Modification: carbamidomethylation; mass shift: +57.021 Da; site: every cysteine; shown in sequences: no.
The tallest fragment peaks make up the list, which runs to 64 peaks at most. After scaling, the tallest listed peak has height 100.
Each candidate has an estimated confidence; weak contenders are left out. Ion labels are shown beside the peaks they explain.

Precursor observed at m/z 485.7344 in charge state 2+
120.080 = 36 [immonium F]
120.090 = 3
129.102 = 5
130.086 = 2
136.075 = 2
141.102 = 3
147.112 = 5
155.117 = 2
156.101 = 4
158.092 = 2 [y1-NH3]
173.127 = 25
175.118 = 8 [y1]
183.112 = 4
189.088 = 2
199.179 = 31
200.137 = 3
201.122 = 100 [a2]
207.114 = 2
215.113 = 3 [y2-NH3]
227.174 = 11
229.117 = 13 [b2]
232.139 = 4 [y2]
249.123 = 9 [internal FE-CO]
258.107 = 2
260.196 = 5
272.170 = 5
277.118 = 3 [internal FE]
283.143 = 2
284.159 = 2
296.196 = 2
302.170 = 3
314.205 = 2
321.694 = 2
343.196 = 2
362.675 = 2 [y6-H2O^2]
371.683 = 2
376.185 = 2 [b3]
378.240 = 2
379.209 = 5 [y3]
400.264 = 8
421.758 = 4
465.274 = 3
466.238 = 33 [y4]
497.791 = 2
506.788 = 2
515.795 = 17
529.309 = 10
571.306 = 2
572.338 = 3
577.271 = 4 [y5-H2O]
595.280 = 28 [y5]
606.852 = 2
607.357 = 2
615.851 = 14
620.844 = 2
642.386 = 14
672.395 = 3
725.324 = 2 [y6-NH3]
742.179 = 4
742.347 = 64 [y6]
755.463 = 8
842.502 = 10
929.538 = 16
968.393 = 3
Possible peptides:
- DIFESFGR: secure, 99%
Monoisotopic mass: 969.4556 Da
Error: -1.4 ppm
Backbone bonds with an ion: 6 of 7
Protein's organism: Caenorhabditis elegans
Neutral mass: 969.454 Da
Residues the ladder does not order: D1-I2

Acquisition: Sample source (organism): Caenorhabditis elegans. Sample details: material: embryos; treatment: heat stress (26 °C); extract: GFP-Trap immunoprecipitation. Protein digestion was performed with trypsin. Fragmentation: HCD; instrument: Orbitrap Exploris 480.